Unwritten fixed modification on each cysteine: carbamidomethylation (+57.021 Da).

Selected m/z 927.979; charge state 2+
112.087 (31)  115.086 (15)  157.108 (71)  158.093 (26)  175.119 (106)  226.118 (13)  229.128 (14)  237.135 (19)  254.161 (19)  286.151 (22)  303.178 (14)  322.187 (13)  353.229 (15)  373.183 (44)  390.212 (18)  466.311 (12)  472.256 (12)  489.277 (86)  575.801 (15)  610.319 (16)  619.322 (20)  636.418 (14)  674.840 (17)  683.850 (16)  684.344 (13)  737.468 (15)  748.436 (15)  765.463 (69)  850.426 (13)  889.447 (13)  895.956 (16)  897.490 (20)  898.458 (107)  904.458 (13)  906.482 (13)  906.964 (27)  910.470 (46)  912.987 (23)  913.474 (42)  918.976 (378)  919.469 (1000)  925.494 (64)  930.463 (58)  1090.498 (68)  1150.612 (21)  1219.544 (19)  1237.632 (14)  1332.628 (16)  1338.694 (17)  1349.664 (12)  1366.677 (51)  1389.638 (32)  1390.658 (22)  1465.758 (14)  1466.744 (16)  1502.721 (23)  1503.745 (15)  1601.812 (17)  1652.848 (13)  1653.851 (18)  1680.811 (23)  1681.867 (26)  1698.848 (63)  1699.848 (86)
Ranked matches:
  RPVLGLECPQSEVSGAR (prob. 99%)
Chemical formula: C77H131N25O26S; Cleavages seen: 14 of 16; Measured neutral mass: 1853.943 Da; Order taken from the database: P9-Q10, G15-A16
Assigned peaks: imm. R-NH3 (112.087), y1-H2O (157.108), y1-NH3 (158.093), y1 (175.119), internal PQ (226.118), y2-NH3 (229.128), b2-NH3 (237.135), b2 (254.161), y3-NH3 (286.151), y3 (303.178), b3 (353.229), y4-NH3 (373.183), y4 (390.212), b4 (466.311), y5-NH3 (472.256), y5 (489.277), b10 2+ (575.801), b11-H2O 2+ (610.319), b11 2+ (619.322), b6 (636.418), b12-H2O 2+ (674.840), b12 2+ (683.850), a7 (737.468), b7-NH3 (748.436), b7 (765.463), p-H2O 2+ (918.976), p-NH3 2+ (919.469), b8 (925.494), y9 (930.463), y10 (1090.498), b10 (1150.612), y11 (1219.544), b11 (1237.632), y12 (1332.628), b12-NH3 (1349.664), b12 (1366.677), y13 (1389.638), b13 (1465.758), y14 (1502.721), y15 (1601.812), a16 (1652.848), a16 isotope (1653.851), b16 (1680.811), y16 (1698.848), y16 isotope (1699.848)

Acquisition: Sample conditions: run type: standard. Precursors were fragmented using HCD. No biological sample was used; the peptides were synthesised.